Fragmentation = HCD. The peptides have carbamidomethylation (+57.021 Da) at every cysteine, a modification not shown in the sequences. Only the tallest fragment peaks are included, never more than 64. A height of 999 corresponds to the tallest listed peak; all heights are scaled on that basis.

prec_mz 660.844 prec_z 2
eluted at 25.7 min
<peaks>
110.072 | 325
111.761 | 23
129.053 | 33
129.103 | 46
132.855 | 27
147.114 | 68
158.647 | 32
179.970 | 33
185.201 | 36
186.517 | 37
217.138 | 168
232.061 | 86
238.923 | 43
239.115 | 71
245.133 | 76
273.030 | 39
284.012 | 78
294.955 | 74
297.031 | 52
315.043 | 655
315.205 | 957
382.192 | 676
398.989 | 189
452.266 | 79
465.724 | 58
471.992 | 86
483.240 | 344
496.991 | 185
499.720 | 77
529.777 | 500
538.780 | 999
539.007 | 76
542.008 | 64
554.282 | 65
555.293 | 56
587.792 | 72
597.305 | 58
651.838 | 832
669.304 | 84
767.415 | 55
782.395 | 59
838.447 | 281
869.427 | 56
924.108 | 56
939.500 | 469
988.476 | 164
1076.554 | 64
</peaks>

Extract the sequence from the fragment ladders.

Taking the precursor at m/z 660.844 with its charge of 2+, we get a neutral mass of 1319.673 Da.

Start at 19.018 (water plus a proton) and follow the y series from the C-terminus:
y1 147.114: +128.096 = K
y3 315.205: +168.091 = a gap (could be A + P, in either order)
y4 452.266: +137.061 = H
y(n) 767.415: +315.149 = a gap that this step does not resolve
y(n) 838.447: +71.032 = A
y(n) 939.500: +101.053 = T
y(n) 1076.554: +137.054 = H
From the end of the y ladder to the whole peptide (MH+): 244.13 = a gap (could be F + P, or L/I + M, in either order)

Reading the b ions from the N-terminus, with a proton (1.007) as the start:
b2 245.133: +244.126 = a gap (could be F + P, or L/I + M, in either order)
b3 382.192: +137.059 = H
b4 483.240: +101.048 = T
b5 554.282: +71.042 = A
b6 669.304: +115.022 = D
b7 782.395: +113.091 = L/I
b8 869.427: +87.032 = S

Together the steps give [244.126]HTADLSH[168.091]K, with each open stretch written as its mass. Each L may be isoleucine.

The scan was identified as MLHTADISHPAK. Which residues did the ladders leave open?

Gap 244.126 -> ML (244.125)
Gap 168.091 -> PA (168.090)
Peptide mass: 1319.666 Da (calculated).

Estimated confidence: 99%
Annotated peaks: 147.114 y1 | 315.205 y3 | 452.266 y4 | 767.415 y7 | 838.447 y8 | 939.500 y9 | 1076.554 y10 | 538.780 y10²⁺ | 245.133 b2 | 382.192 b3 | 483.240 b4 | 554.282 b5 | 669.304 b6 | 782.395 b7 | 869.427 b8 | 587.792 b11²⁺ | 129.103 y1-H2O | 529.777 y10-H2O²⁺ | 988.476 b9-H2O | 217.138 a2 | 651.838 precursor-H2O²⁺ | 239.115 HT internal | 110.072 imm. H